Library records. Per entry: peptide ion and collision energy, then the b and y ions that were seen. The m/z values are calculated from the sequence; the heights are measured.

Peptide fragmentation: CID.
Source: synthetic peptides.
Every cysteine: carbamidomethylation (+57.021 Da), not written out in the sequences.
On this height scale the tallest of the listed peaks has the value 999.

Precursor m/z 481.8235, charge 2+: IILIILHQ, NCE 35
[
mass=147.076, height=35 [y1]
mass=227.175, height=328 [b2]
mass=284.135, height=100 [y2]
mass=312.197, height=2 [y5(2+)]
mass=340.259, height=148 [b3]
mass=368.739, height=59 [y6(2+)]
mass=397.219, height=154 [y3]
mass=425.281, height=86 [y7(2+)]
mass=453.344, height=277 [b4]
mass=510.303, height=229 [y4]
mass=566.428, height=128 [b5]
mass=623.388, height=244 [y5]
mass=679.512, height=77 [b6]
mass=736.472, height=999 [y6]
mass=816.571, height=202 [b7]
mass=849.556, height=25 [y7]
]

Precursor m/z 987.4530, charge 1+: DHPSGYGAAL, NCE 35
[
mass=274.176, height=1 [y3]
mass=331.198, height=3 [y4]
mass=350.146, height=9 [b3]
mass=437.178, height=26 [b4]
mass=494.199, height=38 [b5]
mass=494.261, height=38 [y5]
mass=551.282, height=23 [y6]
mass=638.314, height=23 [y7]
mass=657.263, height=176 [b6]
mass=714.284, height=89 [b7]
mass=735.367, height=999 [y8]
mass=785.321, height=411 [b8]
mass=856.358, height=687 [b9]
mass=872.426, height=168 [y9]
]

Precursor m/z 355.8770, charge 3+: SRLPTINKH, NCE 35
[
mass=156.077, height=999 [y1]
mass=179.116, height=9 [b3(2+)]
mass=199.611, height=139 [y3(2+)]
mass=244.140, height=538 [b2]
mass=256.153, height=359 [y4(2+)]
mass=278.166, height=517 [b5(2+)]
mass=284.172, height=106 [y2]
mass=306.677, height=4 [y5(2+)]
mass=334.708, height=267 [b6(2+)]
mass=357.224, height=32 [b3]
mass=391.730, height=25 [b7(2+)]
mass=398.215, height=839 [y3]
mass=411.745, height=99 [y7(2+)]
mass=455.777, height=234 [b8(2+)]
mass=511.299, height=572 [y4]
mass=555.325, height=783 [b5]
mass=612.346, height=96 [y5]
mass=668.409, height=103 [b6]
mass=709.399, height=8 [y6]
mass=782.452, height=40 [b7]
]

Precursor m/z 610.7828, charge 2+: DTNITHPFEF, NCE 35
[
mass=217.082, height=81 [b2]
mass=295.129, height=81 [y2]
mass=331.125, height=160 [b3]
mass=341.661, height=26 [b6(2+)]
mass=389.182, height=50 [y6(2+)]
mass=390.188, height=31 [b7(2+)]
mass=442.197, height=45 [y3]
mass=444.209, height=339 [b4]
mass=502.745, height=160 [y8(2+)]
mass=528.243, height=791 [b9(2+)]
mass=539.250, height=578 [y4]
mass=545.257, height=231 [b5]
mass=553.269, height=159 [y9(2+)]
mass=676.309, height=277 [y5]
mass=682.315, height=453 [b6]
mass=777.357, height=999 [y6]
mass=779.368, height=82 [b7]
mass=890.441, height=170 [y7]
mass=926.437, height=399 [b8]
mass=1004.484, height=228 [y8]
mass=1055.479, height=604 [b9]
mass=1105.531, height=10 [y9]
]

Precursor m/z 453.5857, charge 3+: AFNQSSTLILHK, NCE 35
[
mass=147.113, height=3 [y1]
mass=199.132, height=2 [y3(2+)]
mass=219.113, height=110 [b2]
mass=255.674, height=3 [y4(2+)]
mass=284.172, height=7 [y2]
mass=312.216, height=10 [y5(2+)]
mass=333.156, height=11 [b3]
mass=362.739, height=8 [y6(2+)]
mass=397.256, height=25 [y3]
mass=406.255, height=9 [y7(2+)]
mass=449.771, height=1 [y8(2+)]
mass=461.214, height=6 [b4]
mass=510.340, height=27 [y4]
mass=513.801, height=71 [y9(2+)]
mass=548.246, height=7 [b5]
mass=570.822, height=999 [y10(2+)]
mass=606.822, height=9 [b11(2+)]
mass=623.424, height=21 [y5]
mass=635.278, height=2 [b6]
mass=644.356, height=106 [y11(2+)]
mass=724.472, height=8 [y6]
mass=736.326, height=8 [b7]
mass=811.504, height=5 [y7]
mass=849.410, height=5 [b8]
mass=898.536, height=15 [y8]
mass=962.494, height=1 [b9]
mass=1026.594, height=1 [y9]
mass=1075.578, height=1 [b10]
]

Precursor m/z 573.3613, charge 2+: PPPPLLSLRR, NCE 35
[
mass=175.119, height=80 [y1]
mass=195.113, height=18 [b2]
mass=292.166, height=3 [b3]
mass=331.220, height=7 [y2]
mass=379.256, height=11 [y6(2+)]
mass=389.218, height=21 [b4]
mass=427.782, height=77 [y7(2+)]
mass=444.304, height=19 [y3]
mass=476.309, height=999 [y8(2+)]
mass=486.305, height=41 [b9(2+)]
mass=502.302, height=17 [b5]
mass=524.835, height=789 [y9(2+)]
mass=531.336, height=45 [y4]
mass=615.386, height=28 [b6]
mass=644.420, height=18 [y5]
mass=702.419, height=7 [b7]
mass=757.504, height=13 [y6]
mass=815.503, height=18 [b8]
mass=854.557, height=47 [y7]
mass=951.610, height=181 [y8]
mass=971.604, height=238 [b9]
mass=1048.663, height=14 [y9]
]

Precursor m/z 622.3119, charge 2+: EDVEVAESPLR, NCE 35
[
mass=175.119, height=2 [y1]
mass=245.077, height=34 [b2]
mass=288.203, height=14 [y2]
mass=301.169, height=2 [y5(2+)]
mass=336.687, height=2 [y6(2+)]
mass=344.145, height=61 [b3]
mass=385.256, height=210 [y3]
mass=386.222, height=36 [y7(2+)]
mass=450.743, height=12 [y8(2+)]
mass=472.288, height=584 [y4]
mass=473.188, height=232 [b4]
mass=500.277, height=32 [y9(2+)]
mass=557.791, height=7 [y10(2+)]
mass=572.256, height=267 [b5]
mass=601.330, height=390 [y5]
mass=643.293, height=119 [b6]
mass=672.367, height=999 [y6]
mass=771.436, height=309 [y7]
mass=772.336, height=294 [b7]
mass=859.368, height=88 [b8]
mass=900.479, height=183 [y8]
mass=956.421, height=3 [b9]
mass=999.547, height=59 [y9]
mass=1069.505, height=21 [b10]
mass=1114.574, height=2 [y10]
]